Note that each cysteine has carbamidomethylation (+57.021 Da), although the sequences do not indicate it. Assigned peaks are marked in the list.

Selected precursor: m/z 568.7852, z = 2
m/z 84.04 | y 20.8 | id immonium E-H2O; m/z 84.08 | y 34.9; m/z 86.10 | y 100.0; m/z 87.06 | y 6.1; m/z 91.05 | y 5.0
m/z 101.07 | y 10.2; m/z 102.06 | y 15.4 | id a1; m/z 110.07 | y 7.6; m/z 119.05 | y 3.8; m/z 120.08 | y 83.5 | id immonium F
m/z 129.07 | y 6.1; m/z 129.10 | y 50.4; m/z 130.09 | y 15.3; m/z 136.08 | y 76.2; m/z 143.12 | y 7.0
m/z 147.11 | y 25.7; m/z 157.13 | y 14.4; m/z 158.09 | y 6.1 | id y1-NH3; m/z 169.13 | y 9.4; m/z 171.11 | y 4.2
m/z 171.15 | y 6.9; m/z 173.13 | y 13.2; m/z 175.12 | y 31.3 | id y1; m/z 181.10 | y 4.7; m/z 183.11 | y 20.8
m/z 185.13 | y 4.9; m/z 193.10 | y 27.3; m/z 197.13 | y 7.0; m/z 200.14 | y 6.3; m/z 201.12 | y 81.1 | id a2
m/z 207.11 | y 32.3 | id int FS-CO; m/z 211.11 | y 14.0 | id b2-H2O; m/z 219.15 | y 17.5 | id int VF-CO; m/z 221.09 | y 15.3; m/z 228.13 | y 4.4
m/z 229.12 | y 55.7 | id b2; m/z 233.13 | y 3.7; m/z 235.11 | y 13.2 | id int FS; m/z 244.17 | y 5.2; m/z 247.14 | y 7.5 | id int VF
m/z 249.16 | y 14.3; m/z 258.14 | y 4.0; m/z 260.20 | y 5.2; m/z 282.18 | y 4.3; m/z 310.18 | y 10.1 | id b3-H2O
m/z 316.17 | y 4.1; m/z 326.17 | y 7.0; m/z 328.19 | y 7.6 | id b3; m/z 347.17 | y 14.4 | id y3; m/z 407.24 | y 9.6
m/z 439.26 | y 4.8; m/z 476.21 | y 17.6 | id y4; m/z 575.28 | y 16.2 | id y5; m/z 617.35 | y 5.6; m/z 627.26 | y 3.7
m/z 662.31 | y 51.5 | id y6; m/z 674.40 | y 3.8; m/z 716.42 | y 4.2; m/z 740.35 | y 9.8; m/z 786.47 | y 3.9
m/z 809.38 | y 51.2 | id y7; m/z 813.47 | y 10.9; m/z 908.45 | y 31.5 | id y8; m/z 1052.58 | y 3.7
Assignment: EVVFSVEGDR
Posterior probability: 0.99
Mods: none
Elemental formula: C49H77N13O18
Precursor error: +4.3 ppm
Explained intensity: 49%
Bond coverage: 7 of 9
Protein's organism: Coprothermobacter proteolyticus
Measured neutral mass: 1135.556 Da
Residues whose order the peaks leave open: E1-V2, G8-D9

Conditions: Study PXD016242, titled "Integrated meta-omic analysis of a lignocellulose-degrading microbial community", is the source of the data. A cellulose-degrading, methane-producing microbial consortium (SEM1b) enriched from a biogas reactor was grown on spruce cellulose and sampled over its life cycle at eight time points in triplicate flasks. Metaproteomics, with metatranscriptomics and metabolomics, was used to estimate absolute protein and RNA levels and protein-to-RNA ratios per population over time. Conditions of this sample: organism: SEM1b microbial consortium (Ruminiclostridium thermocellum, Coprothermobacter proteolyticus, Methanothermobacter thermautotrophicus and others); material: cells from culture; medium: spruce cellulose medium; time: 23 h. Protease used: trypsin. Spectra were acquired by HCD fragmentation; the instrument was Q Exactive.